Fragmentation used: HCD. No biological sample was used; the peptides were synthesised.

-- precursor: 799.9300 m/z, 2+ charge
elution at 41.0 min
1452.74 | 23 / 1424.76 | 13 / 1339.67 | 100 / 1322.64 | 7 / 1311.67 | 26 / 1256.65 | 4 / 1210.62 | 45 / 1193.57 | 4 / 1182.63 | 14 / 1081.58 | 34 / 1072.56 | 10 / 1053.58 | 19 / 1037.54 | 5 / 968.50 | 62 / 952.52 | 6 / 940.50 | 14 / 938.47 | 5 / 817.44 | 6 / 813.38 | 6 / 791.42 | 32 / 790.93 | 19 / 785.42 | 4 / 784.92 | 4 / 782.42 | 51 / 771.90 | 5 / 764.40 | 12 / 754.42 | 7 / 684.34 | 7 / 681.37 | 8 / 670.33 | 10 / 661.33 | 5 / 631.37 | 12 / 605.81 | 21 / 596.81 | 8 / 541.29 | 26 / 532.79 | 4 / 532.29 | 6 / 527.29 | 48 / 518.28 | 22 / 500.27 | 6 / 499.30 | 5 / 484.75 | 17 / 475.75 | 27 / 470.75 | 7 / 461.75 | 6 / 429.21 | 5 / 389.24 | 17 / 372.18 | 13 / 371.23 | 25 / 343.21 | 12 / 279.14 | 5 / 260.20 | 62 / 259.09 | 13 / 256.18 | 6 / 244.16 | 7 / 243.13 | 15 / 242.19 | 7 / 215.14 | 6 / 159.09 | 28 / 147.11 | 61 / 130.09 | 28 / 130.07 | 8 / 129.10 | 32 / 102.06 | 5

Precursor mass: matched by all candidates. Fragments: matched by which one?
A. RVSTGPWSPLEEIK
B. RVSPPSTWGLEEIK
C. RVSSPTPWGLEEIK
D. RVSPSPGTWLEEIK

RVSPSPGTWLEEIK, choice D. Count of matched b and y ions: 17 for A, 17 for B, 19 for C and 22 for D.

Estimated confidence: 0.99
Interpreted peaks:
| m/z | ion |
|---|---|
| 147.11 | y1 +K |
| 260.20 | y2 +I |
| 389.24 | y3 +E |
| 518.28 | y4 +E |
| 631.37 | y5 +L |
| 817.44 | y6 +W |
| 1072.56 | y9 +PGT |
| 1256.65 | y11 +PS |
| 256.18 | b2 +RV |
| 343.21 | b3 +S |
| 527.29 | b5 +PS |
| 681.37 | b7 +PG |
| 782.42 | b8 +T |
| 968.50 | b9 +W |
| 484.75 | b9^2+ |
| 1081.58 | b10 +L |
| 541.29 | b10^2+ |
| 1210.62 | b11 +E |
| 605.81 | b11^2+ |
| 1339.67 | b12 +E |
| 670.33 | b12^2+ |
| 1452.74 | b13 +I |
| 129.10 | y1-H2O |
| 130.09 | y1-NH3 |
| 242.19 | y2-H2O |
| 371.23 | y3-H2O |
| 500.27 | y4-H2O |
| 764.40 | b8-H2O |
| 475.75 | b9-H2O^2+ |
| 532.29 | b10-H2O^2+ |
| 596.81 | b11-H2O^2+ |
| 1322.64 | b12-NH3 |
| 661.33 | b12-H2O^2+ |
| 499.30 | a5 |
| 754.42 | a8 |
| 940.50 | a9 |
| 1053.58 | a10 |
| 1182.63 | a11 |
| 1311.67 | a12 |
| 1424.76 | a13 |
| 790.93 | precursor-H2O^2+ |
| 791.42 | precursor-NH3^2+ |
| 215.14 | int. LE-CO |
| 243.13 | int. LE |
| 259.09 | int. EE |
| 372.18 | int. LEE |
| 429.21 | int. WLE |
| 684.34 | int. PGTWLE |
| 102.06 | imm E |
| 159.09 | imm W |